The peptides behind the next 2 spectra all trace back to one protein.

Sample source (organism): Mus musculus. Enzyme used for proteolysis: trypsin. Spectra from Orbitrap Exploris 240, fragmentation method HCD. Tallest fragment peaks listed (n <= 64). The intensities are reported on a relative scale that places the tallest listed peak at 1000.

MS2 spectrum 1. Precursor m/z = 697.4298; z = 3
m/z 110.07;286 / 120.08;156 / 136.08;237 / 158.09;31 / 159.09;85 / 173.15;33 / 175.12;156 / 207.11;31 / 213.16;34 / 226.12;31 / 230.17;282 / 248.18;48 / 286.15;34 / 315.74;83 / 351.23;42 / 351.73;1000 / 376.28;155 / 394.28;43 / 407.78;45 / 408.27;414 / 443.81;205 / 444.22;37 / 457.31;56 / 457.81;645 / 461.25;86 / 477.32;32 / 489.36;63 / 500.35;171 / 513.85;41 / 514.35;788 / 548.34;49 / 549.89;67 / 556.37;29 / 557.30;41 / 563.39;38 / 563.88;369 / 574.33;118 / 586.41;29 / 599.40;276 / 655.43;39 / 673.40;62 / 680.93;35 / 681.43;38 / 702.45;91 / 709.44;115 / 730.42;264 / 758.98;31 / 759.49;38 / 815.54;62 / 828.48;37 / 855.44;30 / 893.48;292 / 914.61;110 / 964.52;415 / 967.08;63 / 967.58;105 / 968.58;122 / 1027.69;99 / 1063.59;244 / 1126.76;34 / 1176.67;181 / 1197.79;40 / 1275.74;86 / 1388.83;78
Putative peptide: (tmt)-K(tmt)DIVLVAYGVLGTQR
Conf.: very strong, 99%
Other contenders: none found
Fragment matches: [(136.08, "immonium Y"), (158.09, "y1-NH3"), (175.12, "y1"), (213.16, "internal IV"), (230.17, "intact tag"), (286.15, "y2-NH3"), (351.73, "b2++"), (408.27, "b3++"), (444.22, "y4-NH3"), (457.81, "b4++"), (461.25, "y4"), (514.35, "b5++"), (557.30, "y5-NH3"), (563.88, "b6++"), (574.33, "y5"), (599.40, "b7++"), (673.40, "y6"), (680.93, "b8++"), (681.43, "b8++ M+1"), (702.45, "b2"), (709.44, "b9++"), (730.42, "y7"), (758.98, "b10++"), (759.49, "b10++ M+1"), (815.54, "b3"), (893.48, "y8"), (914.61, "b4"), (964.52, "y9"), (1027.69, "b5"), (1063.59, "y10"), (1126.76, "b6"), (1176.67, "y11"), (1197.79, "b7"), (1275.74, "y12"), (1388.83, "y13")]

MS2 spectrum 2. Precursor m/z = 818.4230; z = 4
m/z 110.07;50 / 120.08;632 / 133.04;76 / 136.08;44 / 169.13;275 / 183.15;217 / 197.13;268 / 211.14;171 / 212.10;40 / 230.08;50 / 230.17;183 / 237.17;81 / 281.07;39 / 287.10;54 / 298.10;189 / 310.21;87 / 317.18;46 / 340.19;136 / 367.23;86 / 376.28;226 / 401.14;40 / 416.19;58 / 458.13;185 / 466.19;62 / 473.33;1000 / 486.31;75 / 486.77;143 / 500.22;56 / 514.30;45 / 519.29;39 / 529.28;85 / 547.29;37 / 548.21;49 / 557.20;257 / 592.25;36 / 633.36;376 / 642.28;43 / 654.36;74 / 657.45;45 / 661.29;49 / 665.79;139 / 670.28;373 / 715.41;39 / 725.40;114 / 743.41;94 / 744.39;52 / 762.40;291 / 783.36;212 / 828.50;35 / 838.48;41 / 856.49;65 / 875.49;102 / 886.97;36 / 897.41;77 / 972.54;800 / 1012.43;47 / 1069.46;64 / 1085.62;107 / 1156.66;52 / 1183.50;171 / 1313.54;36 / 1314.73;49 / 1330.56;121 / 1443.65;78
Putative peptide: C(cam)HC(cam)VILNDGNFIPVLGFGTALPLEC(cam)PK(tmt)
Conf.: very strong, 99%
Other contenders: none found
Fragment matches: [(110.07, "immonium H"), (120.08, "immonium F"), (133.04, "a1"), (169.13, "internal PV-CO"), (183.15, "internal IP-CO"), (197.13, "internal PV"), (211.14, "internal IP"), (230.08, "internal ND"), (230.17, "intact tag"), (237.17, "y2++"), (287.10, "internal NDG"), (298.10, "b2"), (310.21, "internal IPV"), (317.18, "y3++"), (340.19, "internal PLE"), (367.23, "internal PVLG"), (376.28, "y1"), (401.14, "internal NDGN"), (458.13, "b3"), (473.33, "y2"), (486.77, "y6++"), (500.22, "internal PLEC(cam)"), (514.30, "internal PVLGF"), (557.20, "b4"), (592.25, "b10++"), (633.36, "y3"), (642.28, "a5"), (665.79, "b11++"), (670.28, "b5"), (744.39, "y4-H2O"), (762.40, "y4"), (783.36, "b6"), (875.49, "y5"), (897.41, "b7"), (972.54, "y6"), (1012.43, "b8"), (1069.46, "b9"), (1085.62, "y7"), (1156.66, "y8"), (1183.50, "b10"), (1313.54, "b11-NH3"), (1314.73, "y10"), (1330.56, "b11"), (1443.65, "b12")]

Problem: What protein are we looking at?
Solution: Aldo-keto reductase family 1 member C21 (Akr1c21, Q91WR5).

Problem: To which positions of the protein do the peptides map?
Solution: CHCVILNDGNFIPVLGFGTALPLECPK (5-31), KDIVLVAYGVLGTQR (209-223).

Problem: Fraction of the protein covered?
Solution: 42 of 323 amino acid residues (13%).